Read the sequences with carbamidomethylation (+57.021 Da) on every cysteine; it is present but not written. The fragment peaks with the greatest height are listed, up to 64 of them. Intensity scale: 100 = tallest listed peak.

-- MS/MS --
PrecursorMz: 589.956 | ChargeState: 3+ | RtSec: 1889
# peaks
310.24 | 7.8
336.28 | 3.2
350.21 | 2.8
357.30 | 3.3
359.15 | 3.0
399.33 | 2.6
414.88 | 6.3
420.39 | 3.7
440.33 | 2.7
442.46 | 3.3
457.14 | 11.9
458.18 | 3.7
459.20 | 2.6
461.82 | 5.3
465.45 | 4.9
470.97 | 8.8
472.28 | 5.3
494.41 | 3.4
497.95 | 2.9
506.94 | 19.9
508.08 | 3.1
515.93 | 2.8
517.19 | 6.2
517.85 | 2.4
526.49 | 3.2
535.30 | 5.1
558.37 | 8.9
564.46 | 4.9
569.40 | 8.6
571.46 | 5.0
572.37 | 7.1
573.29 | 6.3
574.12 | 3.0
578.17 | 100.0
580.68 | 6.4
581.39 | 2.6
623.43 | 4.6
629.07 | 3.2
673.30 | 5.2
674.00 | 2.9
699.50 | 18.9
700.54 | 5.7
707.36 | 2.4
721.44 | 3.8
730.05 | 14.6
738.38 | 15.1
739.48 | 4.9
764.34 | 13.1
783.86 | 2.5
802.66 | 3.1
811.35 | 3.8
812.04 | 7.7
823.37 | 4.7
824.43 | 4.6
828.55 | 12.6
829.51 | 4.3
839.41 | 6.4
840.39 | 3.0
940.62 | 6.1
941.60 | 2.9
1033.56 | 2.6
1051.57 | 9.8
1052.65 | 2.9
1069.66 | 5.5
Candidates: {"RWNEIETTDEALYK": "99%"}
Modifications: none
Chemical formula: C78H118N20O27
Share of listed intensity explained: 41%
Bonds covered: 7 of 13
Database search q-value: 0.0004
Protein: Aconitate hydratase A (citB, P09339)
Residues: 635-648
Measured neutral mass: 1766.846 Da
Residues whose order the peaks leave open: R1-I5, A11-L12, Y13-K14
Interpreted peaks: 310.24 (y2), 494.41 (y4), 623.43 (y5), 738.38 (y6), 839.41 (y7), 420.39 (y7^2), 940.62 (y8), 470.97 (y8^2), 1069.66 (y9), 699.50 (b5), 828.55 (b6), 730.05 (b12^2), 1051.57 (y9-18), 569.40 (b4-17), 506.94 (b8-18^2), 558.37 (a4), 457.14 (b3 or b7-17^2), 700.54 (b5 M+1), 739.48 (y6 M+1), 829.51 (b6 M+1), 840.39 (y7 M+1), 941.60 (y8 M+1), 1052.65 (y9-18 M+1)

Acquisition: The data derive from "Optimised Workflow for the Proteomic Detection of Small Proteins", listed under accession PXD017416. Species of origin: Bacillus subtilis subsp. subtilis str. 168. Protease for the digest: trypsin. Tandem mass spectra were obtained by CID. Fragments were measured at unit resolution, so match them within 0.5 m/z.